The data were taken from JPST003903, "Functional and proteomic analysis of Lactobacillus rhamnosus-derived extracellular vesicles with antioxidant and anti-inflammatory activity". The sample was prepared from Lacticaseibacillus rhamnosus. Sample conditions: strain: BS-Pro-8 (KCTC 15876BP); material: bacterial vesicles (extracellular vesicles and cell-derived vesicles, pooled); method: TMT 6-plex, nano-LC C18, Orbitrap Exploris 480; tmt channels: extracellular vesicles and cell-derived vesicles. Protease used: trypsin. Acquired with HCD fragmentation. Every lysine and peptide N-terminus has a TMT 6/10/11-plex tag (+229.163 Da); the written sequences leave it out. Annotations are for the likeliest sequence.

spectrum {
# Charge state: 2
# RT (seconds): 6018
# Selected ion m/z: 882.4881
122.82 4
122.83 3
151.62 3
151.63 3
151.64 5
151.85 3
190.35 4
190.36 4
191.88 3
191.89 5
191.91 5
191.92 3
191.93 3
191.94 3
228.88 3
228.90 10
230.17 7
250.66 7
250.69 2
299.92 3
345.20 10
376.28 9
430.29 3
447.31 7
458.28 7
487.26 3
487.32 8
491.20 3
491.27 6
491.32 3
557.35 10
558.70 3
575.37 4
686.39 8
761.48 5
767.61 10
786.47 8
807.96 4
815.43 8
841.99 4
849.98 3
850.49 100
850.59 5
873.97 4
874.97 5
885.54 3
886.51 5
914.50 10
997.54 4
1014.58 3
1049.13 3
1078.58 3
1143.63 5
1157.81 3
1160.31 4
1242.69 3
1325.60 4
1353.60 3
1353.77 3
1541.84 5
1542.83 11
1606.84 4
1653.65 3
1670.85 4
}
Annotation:
ion	m/z
cleaved tag	230.17
b1	345.20
y1	376.28
a2	430.29
y2	447.31
b2	458.28
b3	557.35
y3	575.37
b4	686.39
y5-CH4SO	786.47
b5	815.43
prec-CH4SO²⁺	850.49
prec-NH3²⁺	873.97
y6-CH4SO	885.54
a6	886.51
b6	914.50
b7-CH4SO	997.54
y7-CH4SO	1014.58
y7	1078.58
y8-CH4SO	1143.63
y9-CH4SO	1242.69
Possible sequences:
- DIVEEVM[Oxidation]QQAK - near certain
Modifications: oxidation on M7 | Elemental formula: C70[13C]8H132N16[15N]2O25S | Precursor error: +4.3 ppm | Explained intensity: 55% | Cleavages seen: 9 of 10 | Protein: Probable nitronate monooxygenase (BWR10_10110, A0A171J788) | Location: 296-306 | Organism: Lacticaseibacillus rhamnosus | Precursor neutral mass: 1762.962 Da | Order not fixed by the main ion series: M7-Q8